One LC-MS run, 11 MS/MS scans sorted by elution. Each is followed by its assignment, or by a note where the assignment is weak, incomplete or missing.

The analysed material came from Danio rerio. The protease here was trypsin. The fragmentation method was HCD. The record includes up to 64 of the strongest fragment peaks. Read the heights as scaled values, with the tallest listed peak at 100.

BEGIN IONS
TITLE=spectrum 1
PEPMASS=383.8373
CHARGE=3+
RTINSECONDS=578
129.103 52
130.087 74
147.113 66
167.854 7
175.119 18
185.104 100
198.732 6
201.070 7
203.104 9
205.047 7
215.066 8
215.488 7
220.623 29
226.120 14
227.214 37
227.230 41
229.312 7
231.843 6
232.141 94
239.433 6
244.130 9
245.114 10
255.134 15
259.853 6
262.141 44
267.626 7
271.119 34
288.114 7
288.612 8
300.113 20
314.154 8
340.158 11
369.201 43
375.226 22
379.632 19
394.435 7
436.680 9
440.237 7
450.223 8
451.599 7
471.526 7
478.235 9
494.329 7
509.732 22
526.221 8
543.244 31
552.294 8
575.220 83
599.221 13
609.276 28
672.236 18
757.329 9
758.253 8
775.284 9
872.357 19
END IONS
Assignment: unidentified

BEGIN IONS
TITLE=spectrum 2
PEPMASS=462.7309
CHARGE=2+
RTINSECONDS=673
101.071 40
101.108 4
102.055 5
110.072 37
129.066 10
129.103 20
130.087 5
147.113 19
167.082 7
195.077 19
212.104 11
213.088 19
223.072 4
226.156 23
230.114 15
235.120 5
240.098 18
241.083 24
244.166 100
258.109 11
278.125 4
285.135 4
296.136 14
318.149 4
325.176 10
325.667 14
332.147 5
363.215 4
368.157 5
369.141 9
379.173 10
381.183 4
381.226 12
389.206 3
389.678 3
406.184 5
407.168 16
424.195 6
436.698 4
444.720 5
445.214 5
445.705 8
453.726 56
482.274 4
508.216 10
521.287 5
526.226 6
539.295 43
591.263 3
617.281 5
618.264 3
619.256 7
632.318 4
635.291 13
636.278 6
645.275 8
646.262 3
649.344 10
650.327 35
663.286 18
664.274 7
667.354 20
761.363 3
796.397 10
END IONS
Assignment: QELM[Oxidation]LM[Oxidation]K (0.40); else something else (0.60)
Labelled peaks:
147.11,y1
667.35,y5
796.40,y6
258.11,b2
129.10,y1-18
130.09,y1-17
650.33,y5-17
325.67,y5-17(2+)
240.10,b2-18
241.08,b2-17
101.07,a1
230.11,a2
453.73,precursor-18(2+)
101.11,immonium K
102.06,immonium E

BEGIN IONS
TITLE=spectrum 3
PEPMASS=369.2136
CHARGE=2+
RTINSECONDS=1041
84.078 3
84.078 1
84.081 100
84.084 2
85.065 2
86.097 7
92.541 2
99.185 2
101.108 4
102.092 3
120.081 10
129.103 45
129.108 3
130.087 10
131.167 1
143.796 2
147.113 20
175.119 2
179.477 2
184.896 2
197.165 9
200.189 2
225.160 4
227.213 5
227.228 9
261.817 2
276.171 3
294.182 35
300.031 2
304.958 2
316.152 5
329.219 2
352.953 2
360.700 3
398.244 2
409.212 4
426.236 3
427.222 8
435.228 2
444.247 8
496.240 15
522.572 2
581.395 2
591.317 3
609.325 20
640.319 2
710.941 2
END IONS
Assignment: no reliable match

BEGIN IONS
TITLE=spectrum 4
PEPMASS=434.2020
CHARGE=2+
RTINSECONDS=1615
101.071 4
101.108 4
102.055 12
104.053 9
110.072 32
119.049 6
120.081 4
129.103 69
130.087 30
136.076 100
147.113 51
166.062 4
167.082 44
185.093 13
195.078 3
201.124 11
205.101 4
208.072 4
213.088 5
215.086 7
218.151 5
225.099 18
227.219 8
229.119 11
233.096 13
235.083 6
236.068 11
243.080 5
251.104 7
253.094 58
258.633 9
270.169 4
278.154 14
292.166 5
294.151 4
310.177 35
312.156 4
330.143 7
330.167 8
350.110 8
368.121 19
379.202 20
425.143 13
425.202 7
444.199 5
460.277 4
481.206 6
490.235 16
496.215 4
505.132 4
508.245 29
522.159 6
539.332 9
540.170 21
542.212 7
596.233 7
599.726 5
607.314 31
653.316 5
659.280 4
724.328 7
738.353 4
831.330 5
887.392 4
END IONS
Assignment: EMVETMK (0.98)
Labelled peaks:
147.11,y1
278.15,y2
379.20,y3
508.25,y4
607.31,y5
738.35,y6
129.10,y1-18
130.09,y1-17
490.24,y4-18
243.08,b2-18
102.06,a1
233.10,a2
312.16,internal VET-18
330.17,internal VET
101.11,immonium K
104.05,immonium M

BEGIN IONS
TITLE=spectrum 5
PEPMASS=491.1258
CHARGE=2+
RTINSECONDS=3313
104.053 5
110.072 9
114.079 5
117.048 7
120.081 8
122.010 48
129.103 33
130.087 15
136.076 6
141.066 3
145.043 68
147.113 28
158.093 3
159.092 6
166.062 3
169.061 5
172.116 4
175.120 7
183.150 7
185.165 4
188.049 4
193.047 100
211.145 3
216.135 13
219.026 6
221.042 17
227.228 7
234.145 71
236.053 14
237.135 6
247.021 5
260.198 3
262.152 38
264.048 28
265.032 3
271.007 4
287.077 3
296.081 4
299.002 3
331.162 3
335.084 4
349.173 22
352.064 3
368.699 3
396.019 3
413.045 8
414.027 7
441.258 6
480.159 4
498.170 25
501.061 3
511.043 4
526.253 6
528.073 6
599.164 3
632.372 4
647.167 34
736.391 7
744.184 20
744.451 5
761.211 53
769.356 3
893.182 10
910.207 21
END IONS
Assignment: AC[+45.9877]NC[+45.9877]C[+45.9877]DSK (0.90)
Labelled peaks:
147.11,y1
234.15,y2
349.17,y3
498.17,y4
647.17,y5
761.21,y6
910.21,y7
221.04,b2
335.08,b3
129.10,y1-18
130.09,y1-17
216.14,y2-18
331.16,y3-18
480.16,y4-18
744.18,y6-17
893.18,y7-17
193.05,a2
236.05,internal C[+45.9877]N-28
264.05,internal C[+45.9877]N
265.03,internal C[+45.9877]D
271.01,internal C[+45.9877]C[+45.9877]-28
299.00,internal C[+45.9877]C[+45.9877]
352.06,internal C[+45.9877]DS
413.05,internal C[+45.9877]NC[+45.9877]
414.03,internal C[+45.9877]C[+45.9877]D
501.06,internal C[+45.9877]C[+45.9877]DS
528.07,internal NC[+45.9877]C[+45.9877]D

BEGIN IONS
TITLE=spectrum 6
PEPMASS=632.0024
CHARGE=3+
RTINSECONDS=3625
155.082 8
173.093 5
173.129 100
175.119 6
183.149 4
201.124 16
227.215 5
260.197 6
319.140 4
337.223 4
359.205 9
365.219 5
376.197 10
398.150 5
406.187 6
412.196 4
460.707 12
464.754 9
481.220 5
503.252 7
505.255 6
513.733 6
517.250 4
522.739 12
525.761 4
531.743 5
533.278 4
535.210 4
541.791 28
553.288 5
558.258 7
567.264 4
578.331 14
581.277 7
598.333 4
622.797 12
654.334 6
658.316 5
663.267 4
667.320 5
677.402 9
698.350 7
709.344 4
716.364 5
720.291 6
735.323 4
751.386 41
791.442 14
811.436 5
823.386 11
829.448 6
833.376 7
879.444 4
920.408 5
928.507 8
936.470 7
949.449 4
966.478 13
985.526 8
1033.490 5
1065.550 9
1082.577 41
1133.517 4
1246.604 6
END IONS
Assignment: none found
Some peaks fit a peptide that may have been co-isolated: SIEMHHQGLQTALPGHNVGFNIK/4 at m/z 632.83, with b2 201.12, y2 260.20, y5 578.33, y6 677.40, b6 735.32, y7 791.44, b8 920.41, y9 985.53, b9 1033.49, y10 1082.58

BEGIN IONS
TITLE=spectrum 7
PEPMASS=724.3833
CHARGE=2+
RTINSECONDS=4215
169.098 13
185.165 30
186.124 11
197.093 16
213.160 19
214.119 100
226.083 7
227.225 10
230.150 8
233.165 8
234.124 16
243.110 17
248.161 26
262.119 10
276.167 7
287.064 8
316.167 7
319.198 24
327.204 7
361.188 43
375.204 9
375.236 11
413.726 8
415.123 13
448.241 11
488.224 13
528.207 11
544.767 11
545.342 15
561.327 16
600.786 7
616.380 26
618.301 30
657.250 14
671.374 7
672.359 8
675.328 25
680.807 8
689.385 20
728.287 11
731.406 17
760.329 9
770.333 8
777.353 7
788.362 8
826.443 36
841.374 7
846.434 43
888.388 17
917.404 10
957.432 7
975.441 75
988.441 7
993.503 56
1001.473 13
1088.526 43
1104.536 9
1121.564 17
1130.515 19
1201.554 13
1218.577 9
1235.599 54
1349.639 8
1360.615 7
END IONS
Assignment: no peptide assigned

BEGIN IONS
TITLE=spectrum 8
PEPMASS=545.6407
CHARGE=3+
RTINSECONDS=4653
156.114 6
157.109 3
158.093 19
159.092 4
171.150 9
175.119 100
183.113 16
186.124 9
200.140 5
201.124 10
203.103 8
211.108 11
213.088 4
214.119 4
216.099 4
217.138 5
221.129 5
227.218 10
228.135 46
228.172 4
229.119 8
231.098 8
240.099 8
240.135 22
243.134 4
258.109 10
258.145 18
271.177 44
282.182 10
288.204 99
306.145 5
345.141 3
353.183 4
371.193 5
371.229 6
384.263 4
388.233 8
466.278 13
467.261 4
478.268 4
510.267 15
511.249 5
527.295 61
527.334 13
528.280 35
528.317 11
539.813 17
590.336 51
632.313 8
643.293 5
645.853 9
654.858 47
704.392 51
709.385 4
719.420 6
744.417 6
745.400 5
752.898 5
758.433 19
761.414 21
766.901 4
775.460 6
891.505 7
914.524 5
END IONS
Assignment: no peptide assigned

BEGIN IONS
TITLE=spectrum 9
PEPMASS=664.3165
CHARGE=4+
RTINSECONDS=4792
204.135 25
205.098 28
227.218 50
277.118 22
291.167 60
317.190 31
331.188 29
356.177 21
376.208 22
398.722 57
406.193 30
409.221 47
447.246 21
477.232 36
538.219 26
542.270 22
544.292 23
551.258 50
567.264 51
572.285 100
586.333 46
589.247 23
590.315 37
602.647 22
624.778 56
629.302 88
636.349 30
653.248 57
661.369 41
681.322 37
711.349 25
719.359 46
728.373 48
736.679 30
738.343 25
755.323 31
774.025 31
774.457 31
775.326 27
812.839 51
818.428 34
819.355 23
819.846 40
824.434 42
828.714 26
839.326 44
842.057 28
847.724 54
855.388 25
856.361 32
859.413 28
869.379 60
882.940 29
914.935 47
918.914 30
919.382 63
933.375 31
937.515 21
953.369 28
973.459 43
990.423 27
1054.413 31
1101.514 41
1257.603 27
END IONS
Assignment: no peptide assigned

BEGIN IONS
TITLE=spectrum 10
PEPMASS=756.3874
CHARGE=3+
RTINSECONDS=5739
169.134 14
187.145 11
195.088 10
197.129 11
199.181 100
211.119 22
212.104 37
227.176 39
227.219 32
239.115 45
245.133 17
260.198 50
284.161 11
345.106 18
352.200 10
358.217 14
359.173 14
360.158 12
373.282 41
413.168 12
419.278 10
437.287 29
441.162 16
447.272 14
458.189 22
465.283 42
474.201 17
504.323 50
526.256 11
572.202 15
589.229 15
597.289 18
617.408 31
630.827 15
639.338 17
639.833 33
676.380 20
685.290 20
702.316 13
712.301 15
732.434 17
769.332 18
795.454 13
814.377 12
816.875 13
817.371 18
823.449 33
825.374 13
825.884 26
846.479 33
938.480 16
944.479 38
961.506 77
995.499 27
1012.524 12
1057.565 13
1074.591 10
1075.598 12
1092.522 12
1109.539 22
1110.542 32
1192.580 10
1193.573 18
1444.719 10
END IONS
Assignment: unidentified

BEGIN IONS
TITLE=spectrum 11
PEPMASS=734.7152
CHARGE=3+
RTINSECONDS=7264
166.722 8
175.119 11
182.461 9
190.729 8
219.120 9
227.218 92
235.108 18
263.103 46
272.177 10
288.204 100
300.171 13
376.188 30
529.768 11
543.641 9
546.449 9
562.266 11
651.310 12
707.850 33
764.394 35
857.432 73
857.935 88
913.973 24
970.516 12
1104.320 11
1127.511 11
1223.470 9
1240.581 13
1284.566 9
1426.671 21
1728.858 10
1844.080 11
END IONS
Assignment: FDLLWLIQDRPDAESDLR (0.99)
Labelled peaks:
175.12,y1
288.20,y2
529.77,y9(2+)
651.31,y11(2+)
707.85,y12(2+)
764.39,y13(2+)
857.43,y14(2+)
913.97,y15(2+)
970.52,y16(2+)
263.10,b2
376.19,b3
235.11,a2
272.18,internal LW-28
300.17,internal LW
857.94,y14(2+) 13C